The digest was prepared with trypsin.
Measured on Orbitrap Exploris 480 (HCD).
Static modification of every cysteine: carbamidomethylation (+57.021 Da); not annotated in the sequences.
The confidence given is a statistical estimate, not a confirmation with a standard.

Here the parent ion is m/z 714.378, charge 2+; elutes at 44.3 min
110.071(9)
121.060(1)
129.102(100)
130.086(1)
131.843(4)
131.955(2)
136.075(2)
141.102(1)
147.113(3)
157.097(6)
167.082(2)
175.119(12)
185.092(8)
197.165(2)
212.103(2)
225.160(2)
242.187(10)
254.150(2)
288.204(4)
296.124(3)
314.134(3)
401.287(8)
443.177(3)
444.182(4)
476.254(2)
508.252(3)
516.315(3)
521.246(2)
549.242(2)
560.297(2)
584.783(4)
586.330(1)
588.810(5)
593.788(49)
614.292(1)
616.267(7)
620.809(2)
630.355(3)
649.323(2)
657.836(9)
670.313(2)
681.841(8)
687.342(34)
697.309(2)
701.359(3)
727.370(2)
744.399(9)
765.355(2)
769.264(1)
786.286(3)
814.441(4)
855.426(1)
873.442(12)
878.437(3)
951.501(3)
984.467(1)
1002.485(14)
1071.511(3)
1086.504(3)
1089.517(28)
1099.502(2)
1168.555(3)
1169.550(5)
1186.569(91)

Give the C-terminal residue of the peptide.
Residue: arginine (R).

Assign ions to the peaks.
y1 +R 175.119
y2 +L 288.204
y3 +I 401.287
y4 +D 516.315
y5 +N 630.355
y6 +N 744.399
y7 +E 873.442
y8 +E 1002.485
y9 +S 1089.517
y10 +P 1186.569
y10(2+) 593.788
y11(2+) +K 657.836
b2 +LK 242.187
y6-NH3 727.370
y7-H2O 855.426
y8-H2O 984.467
y9-H2O 1071.511
y10-H2O 1168.555
y10-NH3 1169.550
y10-H2O(2+) 584.783
y11-NH3(2+) 649.323
b2-NH3 225.160
PS-CO internal 157.097
PS-H2O internal 167.082
PS internal 185.092
PSE-H2O internal 296.124
PSE internal 314.134
PSEE internal 443.177

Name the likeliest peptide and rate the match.
LKPSEENNDILR, 99%

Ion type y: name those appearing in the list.
y1, y2, y3, y4, y5, y6, y7, y8, y9, y10 and y11.

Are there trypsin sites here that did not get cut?
No site was missed.

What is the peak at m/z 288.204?
m/z 288.204 is labelled y2, which refers to the last 2 residues (LR), charge 1+.

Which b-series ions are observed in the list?
b2.